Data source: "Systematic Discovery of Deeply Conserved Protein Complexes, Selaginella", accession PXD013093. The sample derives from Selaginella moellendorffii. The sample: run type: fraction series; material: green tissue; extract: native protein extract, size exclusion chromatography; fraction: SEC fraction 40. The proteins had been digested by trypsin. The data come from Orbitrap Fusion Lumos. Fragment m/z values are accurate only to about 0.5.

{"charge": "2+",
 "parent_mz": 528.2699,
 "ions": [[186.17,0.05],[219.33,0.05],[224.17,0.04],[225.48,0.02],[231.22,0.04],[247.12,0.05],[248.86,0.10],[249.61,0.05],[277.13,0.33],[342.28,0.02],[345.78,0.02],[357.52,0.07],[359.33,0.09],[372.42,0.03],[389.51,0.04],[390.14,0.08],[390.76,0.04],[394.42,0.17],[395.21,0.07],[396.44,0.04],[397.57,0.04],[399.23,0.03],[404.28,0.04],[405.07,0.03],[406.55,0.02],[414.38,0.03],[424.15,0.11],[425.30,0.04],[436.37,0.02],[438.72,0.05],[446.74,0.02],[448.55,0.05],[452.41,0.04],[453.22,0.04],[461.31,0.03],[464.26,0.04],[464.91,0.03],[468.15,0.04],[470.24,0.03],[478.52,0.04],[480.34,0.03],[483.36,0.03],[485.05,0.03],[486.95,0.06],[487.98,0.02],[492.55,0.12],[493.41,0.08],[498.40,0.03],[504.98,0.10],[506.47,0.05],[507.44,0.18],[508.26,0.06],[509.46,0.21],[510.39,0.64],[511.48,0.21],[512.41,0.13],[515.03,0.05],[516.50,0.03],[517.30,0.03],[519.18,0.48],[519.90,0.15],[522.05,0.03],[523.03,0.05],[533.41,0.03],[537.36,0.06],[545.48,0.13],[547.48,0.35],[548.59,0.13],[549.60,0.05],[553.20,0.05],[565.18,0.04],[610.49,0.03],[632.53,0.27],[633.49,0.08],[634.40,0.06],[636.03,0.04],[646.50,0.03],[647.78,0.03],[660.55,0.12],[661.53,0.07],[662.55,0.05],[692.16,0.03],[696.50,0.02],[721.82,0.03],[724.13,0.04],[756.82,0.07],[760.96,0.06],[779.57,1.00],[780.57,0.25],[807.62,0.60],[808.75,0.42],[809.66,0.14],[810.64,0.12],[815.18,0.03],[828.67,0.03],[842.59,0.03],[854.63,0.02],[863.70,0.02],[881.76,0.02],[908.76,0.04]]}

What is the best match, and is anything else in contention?
FEFSWLAR
Reliability: firm, 99%

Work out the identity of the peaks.
* 277.13 = b2+
* 359.33 = y3+
* 424.15 = b3+
* 425.30 = b3+ isotope
* 519.18 = prec-H2O++
* 545.48 = y4+
* 632.53 = y5+
* 633.49 = y5+ isotope
* 779.57 = y6+
* 780.57 = y6+ isotope

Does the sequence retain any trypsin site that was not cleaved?
The peptide contains none.

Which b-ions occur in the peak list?
b2 and b3.

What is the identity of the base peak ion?
That peak, m/z 779.57, is y6+: the last 6 residues (FSWLAR), charge 1+.

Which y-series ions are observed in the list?
y3, y4, y5 and y6.